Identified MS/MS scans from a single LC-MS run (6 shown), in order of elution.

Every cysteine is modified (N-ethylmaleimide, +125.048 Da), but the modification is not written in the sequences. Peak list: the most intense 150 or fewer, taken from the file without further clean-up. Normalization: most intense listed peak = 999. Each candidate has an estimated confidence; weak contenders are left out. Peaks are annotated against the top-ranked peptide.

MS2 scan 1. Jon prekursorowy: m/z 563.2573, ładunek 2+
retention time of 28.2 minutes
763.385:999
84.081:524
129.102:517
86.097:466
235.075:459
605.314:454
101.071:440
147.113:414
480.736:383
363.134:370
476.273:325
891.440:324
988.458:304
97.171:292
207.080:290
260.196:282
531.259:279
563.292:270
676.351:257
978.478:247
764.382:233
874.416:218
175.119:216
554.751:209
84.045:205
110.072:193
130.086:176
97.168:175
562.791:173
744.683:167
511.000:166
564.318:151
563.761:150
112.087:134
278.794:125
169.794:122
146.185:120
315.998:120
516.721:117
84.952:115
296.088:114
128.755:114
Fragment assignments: 84.045 [Imm-E-H2O]; 84.081 [Imm-K-NH3]; 86.097 [Imm-L/I]; 101.071 [Imm-Q]; 129.102 [y1-H2O]; 130.086 [y1-NH3]; 147.113 [y1]; 207.080 [a2]; 235.075 [b2]; 260.196 [y2]; 363.134 [b3]; 476.273 [y4]; 480.736 [y9-H2O(2+)]; 531.259 [precursor-CH4SO(2+)]; 605.314 [y5]; 676.351 [y6]; 763.385 [y7]; 764.382 [y7 M+1]; 874.416 [y8-NH3]; 891.440 [y8]; 978.478 [y9]
Assignment: M[Oxidation]SQSAESEIK
Conf.: high, 99%
Elemental formula: C44H76N12O20S
Precursor error: -1.7 ppm
Share of listed intensity explained: 69%
Protein match: Nucleoprotein TPR (Mgtor, A1Z8P9)
Taxon: Drosophila melanogaster

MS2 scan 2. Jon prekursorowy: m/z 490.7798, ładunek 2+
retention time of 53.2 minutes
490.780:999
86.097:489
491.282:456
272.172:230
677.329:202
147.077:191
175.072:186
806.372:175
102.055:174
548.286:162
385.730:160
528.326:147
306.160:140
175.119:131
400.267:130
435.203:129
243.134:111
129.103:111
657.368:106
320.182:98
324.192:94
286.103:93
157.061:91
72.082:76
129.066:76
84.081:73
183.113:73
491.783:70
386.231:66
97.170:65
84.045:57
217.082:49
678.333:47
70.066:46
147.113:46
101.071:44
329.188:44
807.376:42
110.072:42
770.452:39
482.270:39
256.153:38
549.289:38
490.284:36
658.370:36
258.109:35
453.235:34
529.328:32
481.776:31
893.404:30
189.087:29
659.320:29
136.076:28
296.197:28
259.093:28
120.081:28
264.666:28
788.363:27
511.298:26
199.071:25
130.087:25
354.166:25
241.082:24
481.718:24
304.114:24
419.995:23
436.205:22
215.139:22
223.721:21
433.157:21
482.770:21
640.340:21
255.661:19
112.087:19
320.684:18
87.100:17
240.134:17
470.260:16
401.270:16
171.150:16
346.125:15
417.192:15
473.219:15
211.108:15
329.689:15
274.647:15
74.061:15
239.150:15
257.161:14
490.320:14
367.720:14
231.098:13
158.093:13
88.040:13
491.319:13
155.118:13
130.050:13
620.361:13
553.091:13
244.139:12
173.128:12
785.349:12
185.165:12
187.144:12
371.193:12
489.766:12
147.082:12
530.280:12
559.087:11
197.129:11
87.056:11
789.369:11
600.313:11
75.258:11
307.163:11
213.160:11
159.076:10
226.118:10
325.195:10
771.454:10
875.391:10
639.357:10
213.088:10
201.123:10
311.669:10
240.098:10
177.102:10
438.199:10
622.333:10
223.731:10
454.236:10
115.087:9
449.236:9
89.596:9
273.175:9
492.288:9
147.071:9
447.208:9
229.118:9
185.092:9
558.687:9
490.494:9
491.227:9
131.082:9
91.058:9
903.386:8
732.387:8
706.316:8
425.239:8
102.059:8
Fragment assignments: 70.066 [Imm-P]; 72.082 [Imm-V]; 84.045 [a1]; 84.081 [Imm-K-NH3]; 86.097 [Imm-L/I]; 87.100 [Imm-L/I M+1]; 101.071 [Imm-Q]; 102.055 [Imm-E]; 112.087 [Imm-R-NH3]; 158.093 [y1-NH3]; 175.119 [y1]; 183.113 [a2]; 185.165 [int(VL-CO)]; 211.108 [b2]; 213.160 [int(VL)]; 215.139 [int(LE-CO)]; 240.098 [int(EQ-H2O)]; 243.134 [int(LE)]; 244.139 [int(LE) M+1]; 256.153 [y4-NH3(2+)]; 257.161 [int(QK)]; 258.109 [int(EQ)]; 264.666 [y4(2+)]; 272.172 [y2]; 273.175 [y2 M+1]; 296.197 [a3]; 320.182 [y5-H2O(2+)]; 320.684 [y5-H2O(2+) M+1]; 324.192 [b3]; 325.195 [b3 M+1]; 329.188 [y5(2+)]; 329.689 [y5(2+) M+1]; 371.193 [int(LEQ)]; 385.730 [y6(2+)]; 386.231 [y6(2+) M+1]; 400.267 [y3]; 401.270 [y3 M+1]; 425.239 [a4]; 453.235 [b4]; 454.236 [b4 M+1]; 470.260 [int(VLEQ)]; 481.776 [precursor-H2O(2+)]; 482.270 [precursor-NH3(2+)]; 482.770 [precursor-NH3(2+) M+1]; 490.780 [precursor(2+)]; 491.282 [precursor(2+) M+1]; 491.783 [precursor(2+) M+2]; 492.288 [precursor(2+) M+3]; 511.298 [y4-NH3]; 528.326 [y4]; 529.328 [y4 M+1]; 639.357 [y5-H2O]; 640.340 [y5-NH3]; 657.368 [y5]; 658.370 [y5 M+1]; 770.452 [y6]; 771.454 [y6 M+1]
Assignment: [Gln->pyro-Glu]-QVLEQKPR
Conf.: high, 99%
Elemental formula: C43H73N13O13
Precursor error: -0.0 ppm
Share of listed intensity explained: 60%
Protein match: ER membrane protein complex subunit 1 (EMC1, Q9VHY6)
Taxon: Drosophila melanogaster
Further peaks fit a co-eluting peptide: SSEELEMR/2 at m/z 490.72, with 175.072 [b2]; 304.114 [b3]; 306.160 [y2]; 433.157 [b4]; 435.203 [y3]; 548.286 [y4]; 677.329 [y5]; 806.372 [y6]; 893.404 [y7]

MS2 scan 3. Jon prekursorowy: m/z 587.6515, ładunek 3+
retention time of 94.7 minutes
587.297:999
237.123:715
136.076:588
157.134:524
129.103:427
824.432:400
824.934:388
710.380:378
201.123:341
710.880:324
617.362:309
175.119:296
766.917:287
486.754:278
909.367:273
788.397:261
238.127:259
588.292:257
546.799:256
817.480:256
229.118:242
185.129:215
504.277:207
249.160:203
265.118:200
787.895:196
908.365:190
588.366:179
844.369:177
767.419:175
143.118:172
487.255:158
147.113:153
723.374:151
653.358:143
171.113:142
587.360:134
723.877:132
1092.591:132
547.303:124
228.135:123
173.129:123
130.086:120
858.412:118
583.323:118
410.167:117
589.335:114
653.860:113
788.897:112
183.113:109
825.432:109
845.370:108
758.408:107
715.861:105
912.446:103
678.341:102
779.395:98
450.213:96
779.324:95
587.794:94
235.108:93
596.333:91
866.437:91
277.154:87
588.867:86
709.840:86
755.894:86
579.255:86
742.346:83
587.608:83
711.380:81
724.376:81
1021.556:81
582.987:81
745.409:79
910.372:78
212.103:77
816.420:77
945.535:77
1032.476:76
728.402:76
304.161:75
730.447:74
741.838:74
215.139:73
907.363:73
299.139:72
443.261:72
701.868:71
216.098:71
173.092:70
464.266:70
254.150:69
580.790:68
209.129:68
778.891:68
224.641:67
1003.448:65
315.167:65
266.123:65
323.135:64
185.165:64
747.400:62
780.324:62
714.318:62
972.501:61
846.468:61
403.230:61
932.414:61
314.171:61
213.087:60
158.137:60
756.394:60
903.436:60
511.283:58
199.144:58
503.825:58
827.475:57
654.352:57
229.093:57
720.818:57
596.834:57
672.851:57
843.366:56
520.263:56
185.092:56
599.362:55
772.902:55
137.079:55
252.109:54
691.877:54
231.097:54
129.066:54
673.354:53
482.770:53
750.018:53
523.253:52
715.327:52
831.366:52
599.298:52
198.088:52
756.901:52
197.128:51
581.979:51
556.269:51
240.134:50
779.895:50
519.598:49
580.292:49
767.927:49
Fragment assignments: 129.103 [y1-H2O]; 130.086 [y1-NH3]; 147.113 [y1]; 201.123 [a2]; 228.135 [int(VAG)]; 229.118 [b2]; 266.123 [int(AGH)]; 443.261 [y5]; 482.770 [y9(2+)]; 511.283 [y10(2+)]; 546.799 [y11(2+)]; 547.303 [y11(2+) M+1]; 581.979 [precursor-NH3(3+)]; 596.333 [y12(2+)]; 596.834 [y12(2+) M+1]; 599.362 [y6]; 653.358 [y13(2+)]; 653.860 [y13(2+) M+1]; 701.868 [y14-NH3(2+)]; 710.380 [y14(2+)]; 710.880 [y14(2+) M+1]; 711.380 [y14(2+) M+2]; 723.374 [b7-NH3]; 724.376 [b7-NH3 M+1]; 728.402 [y7]; 758.408 [y15-NH3(2+)]; 766.917 [y15(2+)]; 767.419 [y15(2+) M+1]; 767.927 [y15(2+) M+2]; 824.432 [y16(2+)]; 824.934 [y16(2+) M+1]; 825.432 [y16(2+) M+2]; 827.475 [y8]; 1021.556 [y10]; 1092.591 [y11]
Assignment: IDINNVAGHVERPGAAK
Conf.: high, 99%
Elemental formula: C75H125N25O24
Precursor error: -0.1 ppm
Share of listed intensity explained: 28%
Protein match: PNUTSDm protein (PNUTS, Q70HU3)
Taxon: Drosophila melanogaster

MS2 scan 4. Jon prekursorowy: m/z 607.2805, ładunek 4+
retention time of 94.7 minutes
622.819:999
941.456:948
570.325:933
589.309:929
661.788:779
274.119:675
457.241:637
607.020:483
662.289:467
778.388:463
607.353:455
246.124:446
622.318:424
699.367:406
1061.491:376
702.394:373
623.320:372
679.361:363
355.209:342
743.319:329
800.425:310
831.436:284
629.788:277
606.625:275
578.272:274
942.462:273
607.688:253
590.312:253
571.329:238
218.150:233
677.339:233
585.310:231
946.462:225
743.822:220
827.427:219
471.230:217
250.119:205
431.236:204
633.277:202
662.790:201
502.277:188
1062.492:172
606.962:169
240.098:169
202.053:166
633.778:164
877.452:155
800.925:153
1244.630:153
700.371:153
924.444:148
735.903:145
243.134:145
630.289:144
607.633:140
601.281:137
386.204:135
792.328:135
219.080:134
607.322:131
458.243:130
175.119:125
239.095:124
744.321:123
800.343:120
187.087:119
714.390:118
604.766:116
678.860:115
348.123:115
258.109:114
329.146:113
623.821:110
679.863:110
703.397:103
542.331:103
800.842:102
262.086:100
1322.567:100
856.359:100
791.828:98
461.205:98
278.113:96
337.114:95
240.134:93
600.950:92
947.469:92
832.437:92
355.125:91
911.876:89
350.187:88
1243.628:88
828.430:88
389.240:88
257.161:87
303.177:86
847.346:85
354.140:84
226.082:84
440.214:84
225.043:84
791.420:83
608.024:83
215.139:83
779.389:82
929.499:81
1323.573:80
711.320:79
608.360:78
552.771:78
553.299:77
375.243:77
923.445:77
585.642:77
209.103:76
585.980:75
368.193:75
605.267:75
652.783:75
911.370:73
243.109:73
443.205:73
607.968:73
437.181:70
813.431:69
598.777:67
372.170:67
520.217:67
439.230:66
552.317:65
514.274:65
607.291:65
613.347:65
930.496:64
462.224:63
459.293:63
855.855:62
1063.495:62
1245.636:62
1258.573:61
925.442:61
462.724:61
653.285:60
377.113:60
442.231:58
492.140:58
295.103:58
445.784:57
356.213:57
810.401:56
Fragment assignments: 209.103 [int(HA)]; 215.139 [int(IE-CO)]; 218.150 [y2]; 240.098 [int(QE-H2O)]; 240.134 [b2-NH3]; 243.109 [int(QN)]; 243.134 [int(IE)]; 250.119 [int(NY-CO)]; 257.161 [b2]; 258.109 [int(QE)]; 262.086 [int(GGM[Oxidation])]; 278.113 [int(NY)]; 329.146 [int(QEA)]; 350.187 [b6(2+)]; 355.209 [y3]; 356.213 [y3 M+1]; 368.193 [b3-H2O]; 377.113 [int(GGM[Oxidation]D)]; 386.204 [b3]; 439.230 [b4-H2O]; 440.214 [b4-NH3]; 442.231 [int(QEAI)]; 443.205 [int(SFHA)]; 457.241 [b4]; 458.243 [b4 M+1]; 502.277 [y4]; 542.331 [a5]; 552.317 [b5-H2O]; 552.771 [b9(2+)]; 553.299 [b5-NH3]; 570.325 [b5]; 571.329 [b5 M+1]; 589.309 [y5]; 590.312 [y5 M+1]; 601.281 [b11-NH3(2+)]; 604.766 [y10(2+)]; 605.267 [y10(2+) M+1]; 629.788 [y12-CH4SO(2+)]; 630.289 [y12-CH4SO(2+) M+1]; 633.277 [y11(2+)]; 633.778 [y11(2+) M+1]; 652.783 [y12-H2O(2+)]; 653.285 [y12-H2O(2+) M+1]; 661.788 [y12(2+)]; 662.289 [y12(2+) M+1]; 662.790 [y12(2+) M+2]; 699.367 [b6]; 700.371 [b6 M+1]; 702.394 [y6]; 703.397 [y6 M+1]; 711.320 [y13-CH4SO(2+)]; 743.319 [y13(2+)]; 743.822 [y13(2+) M+1]; 744.321 [y13(2+) M+2]; 791.828 [y14-NH3(2+)]; 792.328 [y14-NH3(2+) M+1]; 800.343 [y14(2+)]; 800.842 [y14(2+) M+1]; 810.401 [b7-NH3]; 813.431 [y7-H2O]; 827.427 [b7]; 828.430 [b7 M+1]; 831.436 [y7]; 832.437 [y7 M+1]; 855.855 [y15-NH3(2+)]; 856.359 [y15-NH3(2+) M+1]; 924.444 [b8-NH3]; 925.442 [b8-NH3 M+1]; 946.462 [y8]; 947.469 [y8 M+1]; 1061.491 [y9]; 1062.492 [y9 M+1]; 1063.495 [y9 M+2]; 1258.573 [y12-CH4SO]; 1322.567 [y12]; 1323.573 [y12 M+1]
Assignment: KQEAIEQNYGGM[Oxidation]DDEISFHAK
Conf.: high, 99%
Elemental formula: C103H156N28O38S
Precursor error: +3.0 ppm
Share of listed intensity explained: 51%
Protein match: Ubiquitin carboxyl-terminal hydrolase 7 (Usp7, Q9VYQ8)
Taxon: Drosophila melanogaster
Further peaks fit a co-eluting peptide: AM[Oxidation]ELIPTDEEKIQQR/3 at m/z 606.31, with 175.119 [y1]; 219.080 [b2]; 303.177 [y2]; 348.123 [b3]; 431.236 [y3]; 461.205 [b4]; 930.496 [y7]; 1243.628 [y10]

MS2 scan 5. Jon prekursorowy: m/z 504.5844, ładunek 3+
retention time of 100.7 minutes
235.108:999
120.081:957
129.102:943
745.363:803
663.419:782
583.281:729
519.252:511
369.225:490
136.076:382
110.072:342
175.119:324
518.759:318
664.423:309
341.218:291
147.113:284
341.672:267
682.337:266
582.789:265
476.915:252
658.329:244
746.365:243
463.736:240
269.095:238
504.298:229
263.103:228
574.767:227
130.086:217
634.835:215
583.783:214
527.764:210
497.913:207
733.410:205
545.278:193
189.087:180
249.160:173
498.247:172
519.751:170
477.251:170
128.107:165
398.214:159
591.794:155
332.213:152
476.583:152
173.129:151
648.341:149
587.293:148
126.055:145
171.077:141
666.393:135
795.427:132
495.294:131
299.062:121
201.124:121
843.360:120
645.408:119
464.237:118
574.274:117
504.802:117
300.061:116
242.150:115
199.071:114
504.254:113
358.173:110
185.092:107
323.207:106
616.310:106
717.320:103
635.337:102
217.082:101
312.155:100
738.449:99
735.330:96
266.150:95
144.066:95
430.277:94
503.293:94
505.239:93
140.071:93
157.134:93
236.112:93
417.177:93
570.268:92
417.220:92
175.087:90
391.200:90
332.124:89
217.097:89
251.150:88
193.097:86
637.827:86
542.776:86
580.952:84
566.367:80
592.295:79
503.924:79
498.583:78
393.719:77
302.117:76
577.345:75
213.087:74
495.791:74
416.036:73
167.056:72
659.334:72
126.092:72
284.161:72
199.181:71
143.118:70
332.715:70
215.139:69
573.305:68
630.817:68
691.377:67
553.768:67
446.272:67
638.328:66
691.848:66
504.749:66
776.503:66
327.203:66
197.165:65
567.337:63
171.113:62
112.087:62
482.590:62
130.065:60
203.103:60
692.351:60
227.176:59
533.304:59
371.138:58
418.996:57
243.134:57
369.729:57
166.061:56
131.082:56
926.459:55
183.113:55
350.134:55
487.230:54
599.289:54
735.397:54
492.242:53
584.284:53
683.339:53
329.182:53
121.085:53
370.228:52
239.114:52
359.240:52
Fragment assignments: 110.072 [Imm-H]; 112.087 [Imm-R-NH3]; 175.119 [y1]; 189.087 [a2]; 199.071 [b2-H2O]; 217.082 [b2]; 312.155 [b3-H2O]; 329.182 [int(SLQ)]; 341.672 [y5(2+)]; 398.214 [y6(2+)]; 417.220 [y3]; 463.736 [y7(2+)]; 464.237 [y7(2+) M+1]; 519.252 [y8-NH3(2+)]; 519.751 [y8-NH3(2+) M+1]; 527.764 [y8(2+)]; 545.278 [y4]; 583.281 [y9-NH3(2+)]; 583.783 [y9-NH3(2+) M+1]; 584.284 [y9-NH3(2+) M+2]; 591.794 [y9(2+)]; 592.295 [y9(2+) M+1]; 648.341 [y10(2+)]; 682.337 [y5]; 683.339 [y5 M+1]; 691.848 [y11(2+)]; 692.351 [y11(2+) M+1]; 717.320 [b6]; 795.427 [y6]; 926.459 [y7]
Assignment: ESLQQMLHQNQR
Conf.: high, 99%
Elemental formula: C61H102N22O21S
Precursor error: +0.2 ppm
Share of listed intensity explained: 23%
Protein match: Lon protease homolog, mitochondrial (Lon, Q7KUT2)
Taxon: Drosophila melanogaster

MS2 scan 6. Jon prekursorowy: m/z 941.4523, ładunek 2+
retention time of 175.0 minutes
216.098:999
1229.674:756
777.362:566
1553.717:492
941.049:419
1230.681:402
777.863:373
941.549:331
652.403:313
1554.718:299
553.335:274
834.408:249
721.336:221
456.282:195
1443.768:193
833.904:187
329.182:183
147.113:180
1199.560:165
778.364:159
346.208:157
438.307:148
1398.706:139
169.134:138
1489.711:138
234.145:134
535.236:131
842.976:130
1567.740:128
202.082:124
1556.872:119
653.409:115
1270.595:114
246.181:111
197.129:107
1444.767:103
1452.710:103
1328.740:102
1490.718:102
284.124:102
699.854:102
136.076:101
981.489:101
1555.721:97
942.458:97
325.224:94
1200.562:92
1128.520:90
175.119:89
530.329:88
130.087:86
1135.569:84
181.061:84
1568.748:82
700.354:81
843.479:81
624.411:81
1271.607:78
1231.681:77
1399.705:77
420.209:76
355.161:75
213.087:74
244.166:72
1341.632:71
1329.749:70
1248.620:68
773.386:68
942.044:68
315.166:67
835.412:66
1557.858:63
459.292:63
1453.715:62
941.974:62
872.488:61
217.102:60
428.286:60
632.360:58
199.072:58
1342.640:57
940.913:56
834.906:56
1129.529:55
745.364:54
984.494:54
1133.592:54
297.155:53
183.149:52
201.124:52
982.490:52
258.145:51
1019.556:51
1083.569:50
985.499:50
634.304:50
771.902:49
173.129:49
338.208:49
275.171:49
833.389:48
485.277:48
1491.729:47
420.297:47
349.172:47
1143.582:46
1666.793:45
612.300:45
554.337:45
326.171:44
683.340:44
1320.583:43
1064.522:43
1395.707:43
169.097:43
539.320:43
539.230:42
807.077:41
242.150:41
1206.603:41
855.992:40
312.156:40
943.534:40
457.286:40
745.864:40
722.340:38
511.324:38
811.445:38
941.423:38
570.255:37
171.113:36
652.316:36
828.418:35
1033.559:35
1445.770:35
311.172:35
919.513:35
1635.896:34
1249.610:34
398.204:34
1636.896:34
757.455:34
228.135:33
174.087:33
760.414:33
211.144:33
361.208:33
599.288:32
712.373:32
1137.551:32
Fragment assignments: 130.087 [y1-NH3]; 147.113 [y1]; 173.129 [int(LS-CO)]; 183.149 [int(LP-CO)]; 199.072 [b2-NH3]; 201.124 [int(LS)]; 211.144 [int(LP)]; 213.087 [int(PD)]; 216.098 [b2]; 217.102 [b2 M+1]; 234.145 [y2]; 242.150 [int(QL)]; 284.124 [int(PDA)]; 311.172 [b3-H2O]; 312.156 [b3-NH3]; 326.171 [int(LPD)]; 329.182 [b3]; 349.172 [y3]; 355.161 [int(PDAA)]; 420.209 [y4]; 535.236 [y5]; 612.300 [b6]; 634.304 [y6]; 683.340 [b7]; 721.336 [y7]; 722.340 [y7 M+1]; 745.364 [y15-CH4SO(2+)]; 745.864 [y15-CH4SO(2+) M+1]; 777.362 [y15(2+)]; 777.863 [y15(2+) M+1]; 778.364 [y15(2+) M+2]; 833.904 [y16(2+)]; 834.408 [y16(2+) M+1]; 834.906 [y16(2+) M+2]; 835.412 [y16(2+) M+3]; 981.489 [y9]; 982.490 [y9 M+1]; 1064.522 [y10-CH4SO]; 1128.520 [y10]; 1129.529 [y10 M+1]; 1135.569 [y11-CH4SO]; 1199.560 [y11]; 1200.562 [y11 M+1]; 1206.603 [y12-CH4SO]; 1270.595 [y12]; 1271.607 [y12 M+1]; 1341.632 [y13]; 1342.640 [y13 M+1]; 1489.711 [y15-CH4SO]; 1490.718 [y15-CH4SO M+1]; 1491.729 [y15-CH4SO M+2]; 1553.717 [y15]; 1554.718 [y15 M+1]; 1555.721 [y15 M+2]; 1666.793 [y16]
Assignment: SQLPDAAAM[Oxidation]FLSVDADSK
Conf.: high, 99%
Elemental formula: C80H128N20O30S
Precursor error: +4.0 ppm
Share of listed intensity explained: 45%
Further peaks fit a co-eluting peptide: NSIDGFDNFDNIALAQK/2 at m/z 941.45, with 202.082 [b2]; 275.171 [y2]; 315.166 [b3]; 346.208 [y3]; 459.292 [y4]; 530.329 [y5]; 757.455 [y7]; 872.488 [y8]; 1019.556 [y9]; 1133.592 [y10]; 1248.620 [y11]; 1452.710 [y13]; 1567.740 [y14]

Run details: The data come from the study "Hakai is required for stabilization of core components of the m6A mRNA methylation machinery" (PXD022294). The sample was sourced from Drosophila melanogaster. The digest was prepared with trypsin. Fragment spectra were generated by HCD and measured on Q Exactive Plus.